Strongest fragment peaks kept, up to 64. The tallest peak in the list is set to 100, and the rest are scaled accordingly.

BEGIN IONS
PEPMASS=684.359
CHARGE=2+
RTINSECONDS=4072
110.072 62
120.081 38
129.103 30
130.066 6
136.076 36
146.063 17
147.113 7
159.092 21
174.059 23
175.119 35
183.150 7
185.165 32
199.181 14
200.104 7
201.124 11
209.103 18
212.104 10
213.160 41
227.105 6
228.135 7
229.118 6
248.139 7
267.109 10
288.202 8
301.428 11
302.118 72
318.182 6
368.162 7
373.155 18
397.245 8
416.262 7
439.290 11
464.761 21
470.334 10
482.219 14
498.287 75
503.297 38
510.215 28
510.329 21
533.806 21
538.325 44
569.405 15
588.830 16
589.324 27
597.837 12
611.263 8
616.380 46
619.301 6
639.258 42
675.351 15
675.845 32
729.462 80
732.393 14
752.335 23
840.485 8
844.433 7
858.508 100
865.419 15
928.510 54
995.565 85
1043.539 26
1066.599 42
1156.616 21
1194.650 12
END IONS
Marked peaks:
110.07 imm H
146.06 a1
174.06 b1
175.12 y1
200.10 internal QA
201.12 internal LS
209.10 internal AH
267.11 internal HE
288.20 y2
302.12 b2
368.16 b6-NH3++
373.16 b3
416.26 y3
482.22 a4
498.29 y8++
503.30 y4
510.22 b4
533.81 y9++
588.83 y10-H2O++
589.32 y10-NH3++
597.84 y10++
611.26 a5
616.38 y5
639.26 b5
675.35 precursor-H2O++
675.85 precursor-NH3++
729.46 y6
752.34 b6
858.51 y7
865.42 b7
995.57 y8
1066.60 y9
1194.65 y10
Candidate sequences: {"[Acetyl]-MQAHELLSQLR": 0.99}
PTMs: acetylation on the N-terminus
Molecular formula: C58H98N18O18S
Calculated monoisotopic mass: 1366.7027 Da
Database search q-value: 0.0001
Protein match: Long-chain-fatty-acid--CoA ligase 1b isoform X1 (acsl1b, A0AC58H651)
Position in protein: 1-11
Protein's organism: Danio rerio
Measured neutral mass: 1366.703 Da

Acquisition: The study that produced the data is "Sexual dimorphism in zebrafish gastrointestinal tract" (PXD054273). Sample source (organism): Danio rerio. The sample: material: gastrointestinal tract. Proteolytic enzyme: trypsin. Instrument = Q Exactive HF; fragmentation = HCD.